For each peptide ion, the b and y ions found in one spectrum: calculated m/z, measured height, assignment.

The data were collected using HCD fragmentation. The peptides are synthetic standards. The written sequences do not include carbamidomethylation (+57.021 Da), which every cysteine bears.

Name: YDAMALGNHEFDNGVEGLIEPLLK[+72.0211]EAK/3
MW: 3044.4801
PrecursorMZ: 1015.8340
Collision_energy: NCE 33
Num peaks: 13
147.113 39 y1
218.150 12 y2
279.098 25 b2
347.193 10 y3
350.135 28 b3
547.309 30 y4
660.393 19 y5
768.315 18 b14^2+
870.529 100 y7
999.572 58 y8
1112.656 51 y9
1282.762 18 y11
1411.804 14 y12

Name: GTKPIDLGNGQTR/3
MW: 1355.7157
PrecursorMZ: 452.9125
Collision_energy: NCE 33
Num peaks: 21
159.076 11 b2
175.119 30 y1
276.167 31 y2
287.171 10 b3
306.671 4 b6^2+
363.213 1 b7^2+
384.224 5 b4
404.225 16 y3
461.247 68 y4
497.308 8 b5
575.290 66 y5
591.809 2 b12^2+
599.831 2 y11^2+
612.335 85 b6
632.311 100 y6
725.419 2 b7
745.395 10 y7
782.441 4 b8
860.422 7 y8
973.506 2 y9
1070.559 2 y10

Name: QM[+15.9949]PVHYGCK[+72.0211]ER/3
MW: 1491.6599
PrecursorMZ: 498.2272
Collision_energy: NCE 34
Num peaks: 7
175.119 81 y1
276.101 12 b2
304.162 25 y2
504.278 41 y3
609.281 100 b5
682.808 16 y10^2+
721.330 58 y5

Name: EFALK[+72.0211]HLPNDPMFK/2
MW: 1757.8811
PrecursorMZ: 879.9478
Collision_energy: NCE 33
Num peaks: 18
147.113 35 y1
277.118 25 b2
294.181 57 y2
348.155 36 b3
425.222 8 y3
461.239 5 b4
481.244 3 y8^2+
522.274 100 y4
637.301 4 y5
661.356 10 b5
798.414 30 b6
815.427 11 y13^2+
848.397 61 y7
911.499 27 b7
961.481 88 y8
1098.540 18 y9
1237.621 12 b10
1298.656 7 y10

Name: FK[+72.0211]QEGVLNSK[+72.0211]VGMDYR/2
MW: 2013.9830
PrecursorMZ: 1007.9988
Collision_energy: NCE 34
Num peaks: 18
175.119 25 y1
338.182 100 y2
348.192 50 b2
453.209 11 y3
476.250 18 b3
605.293 5 b4
641.271 38 y5
740.340 24 y6
761.383 4 b6
874.467 3 b7
940.456 13 y7
1027.488 26 y8
1141.531 48 y9
1254.615 70 y10
1353.683 7 y11
1410.705 45 y12
1539.747 31 y13
1667.806 29 y14

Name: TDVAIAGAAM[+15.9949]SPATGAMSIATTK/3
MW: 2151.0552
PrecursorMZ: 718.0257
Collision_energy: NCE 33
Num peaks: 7
147.113 64 y1
217.082 32 b2
316.150 14 b3
500.271 13 b5
628.330 100 b7
1330.631 34 b15
1401.668 39 b16

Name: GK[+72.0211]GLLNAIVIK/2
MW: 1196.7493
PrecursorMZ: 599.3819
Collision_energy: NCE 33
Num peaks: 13
147.113 27 y1
258.145 47 b2
260.197 22 y2
315.166 65 b3
359.265 25 y3
428.250 6 b4
472.349 9 y4
541.334 3 b5
543.386 7 y5
657.429 21 y6
770.513 37 y7
883.598 12 y8
940.619 100 y9

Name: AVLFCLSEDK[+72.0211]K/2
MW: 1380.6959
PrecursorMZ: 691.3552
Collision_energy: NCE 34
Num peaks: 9
147.113 13 y1
171.113 100 b2
284.197 54 b3
347.229 78 y2
431.265 3 b4
462.256 30 y3
591.298 24 y4
678.330 90 y5
791.415 73 y6

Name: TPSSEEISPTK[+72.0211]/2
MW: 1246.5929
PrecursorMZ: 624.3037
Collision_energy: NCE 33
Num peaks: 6
199.108 1 b2
219.134 100 y1
286.140 64 b3
502.214 3 b5
631.257 10 b6
744.341 2 b7

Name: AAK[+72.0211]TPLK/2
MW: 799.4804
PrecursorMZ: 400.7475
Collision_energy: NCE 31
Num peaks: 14
143.081 56 b2
147.113 76 y1
260.197 13 y2
271.153 1 b5^2+
329.710 19 y5^2+
343.198 31 b3
357.250 78 y3
365.229 25 y6^2+
444.245 6 b4
458.297 51 y4
541.298 4 b5
654.382 1 b6
658.413 100 y5
729.451 45 y6

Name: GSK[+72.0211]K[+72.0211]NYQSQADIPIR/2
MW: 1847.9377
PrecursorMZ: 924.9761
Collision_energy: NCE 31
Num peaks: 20
145.061 1 b2
175.119 16 y1
345.177 20 b3
385.256 100 y3
498.340 39 y4
519.249 1 b8^2+
545.293 5 b4
613.367 10 y5
659.336 6 b5
684.404 13 y6
752.891 3 y12^2+
812.462 14 y7
822.399 7 b6
899.495 27 y8
950.458 1 b7
1027.553 27 y9
1190.616 25 y10
1304.659 25 y11
1351.612 1 b11
1504.775 13 y12

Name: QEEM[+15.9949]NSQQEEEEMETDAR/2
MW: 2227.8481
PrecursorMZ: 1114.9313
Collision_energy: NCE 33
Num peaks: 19
175.119 18 y1
246.156 100 y2
258.108 12 b2
361.183 17 y3
387.151 11 b3
462.231 29 y4
534.186 6 b4
591.273 27 y5
648.229 3 b5
722.314 35 y6
735.261 3 b6
851.356 29 y7
980.399 32 y8
1109.442 33 y9
1238.484 34 y10
1366.543 24 y11
1494.601 15 y12
1581.633 16 y13
1695.676 10 y14

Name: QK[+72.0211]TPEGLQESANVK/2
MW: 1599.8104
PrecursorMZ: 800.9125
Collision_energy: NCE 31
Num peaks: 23
147.113 30 y1
246.181 12 y2
329.182 46 b2
360.224 11 y3
413.719 1 b7^2+
430.230 46 b3
431.261 10 y4
518.293 22 y5
542.269 6 b9^2+
586.301 42 y11^2+
621.304 3 b11^2+
636.825 15 y12^2+
647.336 18 y6
656.325 1 b5
775.394 16 y7
826.430 5 b7
888.479 7 y8
945.500 38 y9
954.489 2 b8
1074.543 5 y10
1083.532 2 b9
1171.595 100 y11
1272.643 47 y12